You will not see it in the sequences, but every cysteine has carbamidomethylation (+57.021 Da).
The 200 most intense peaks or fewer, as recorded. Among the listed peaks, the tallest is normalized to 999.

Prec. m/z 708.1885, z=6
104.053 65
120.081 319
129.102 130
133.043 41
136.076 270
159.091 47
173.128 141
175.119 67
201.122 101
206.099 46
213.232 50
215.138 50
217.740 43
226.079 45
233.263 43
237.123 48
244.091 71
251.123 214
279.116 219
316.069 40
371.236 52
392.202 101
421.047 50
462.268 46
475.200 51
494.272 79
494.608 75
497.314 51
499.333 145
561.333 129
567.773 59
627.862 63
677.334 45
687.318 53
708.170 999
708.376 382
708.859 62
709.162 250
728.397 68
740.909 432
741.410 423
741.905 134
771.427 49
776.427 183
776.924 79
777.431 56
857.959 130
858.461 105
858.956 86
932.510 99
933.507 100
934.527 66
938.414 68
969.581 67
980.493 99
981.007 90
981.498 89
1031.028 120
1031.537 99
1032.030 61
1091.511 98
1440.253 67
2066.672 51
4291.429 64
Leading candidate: MFIIDKVDGDVCSLNEFSITGSTYAPEGEVLKNDKPVR (90%)
Formula: C186H295N47O62S2
Calculated mass: 4243.0817 Da
Precursor error: +1.3 ppm
Explained intensity: 56%
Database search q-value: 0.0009
Protein: Sarcoplasmic/endoplasmic reticulum calcium ATPase 1 (Atp2a1, Q8R429)
Position in protein: 366-403
Species: Mus musculus
Observed mass: 4243.087 Da
Assignments: 104.053: imm M, 120.081: imm F, 133.043: imm C(cam), 136.076: imm Y, 173.128: int(SL-CO), 175.119: y1, 201.122: int(SL), 215.138: int(IT), 226.079: int(NE-H2O), 244.091: int(NE), 251.123: a2, 279.116: b2, 371.236: y3, 392.202: b3, 494.272: y13³⁺, 494.608: y13³⁺ isotope, 499.333: y4, 567.773: b10²⁺, 627.862: y11²⁺, 728.397: y6, 740.909: y13²⁺, 741.410: y13²⁺ isotope, 741.905: y13²⁺ 2nd isotope, 776.427: y14²⁺, 776.924: y14²⁺ isotope, 777.431: y14²⁺ 2nd isotope, 857.959: y15²⁺, 858.461: y15²⁺ isotope, 858.956: y15²⁺ 2nd isotope, 969.581: y8, 980.493: y18²⁺, 1031.028: y19²⁺, 1031.537: y19²⁺ isotope, 1032.030: y19²⁺ 2nd isotope

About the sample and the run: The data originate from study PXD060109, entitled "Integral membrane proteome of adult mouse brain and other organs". organism=Mus musculus. Digestion of the proteins employed trypsin.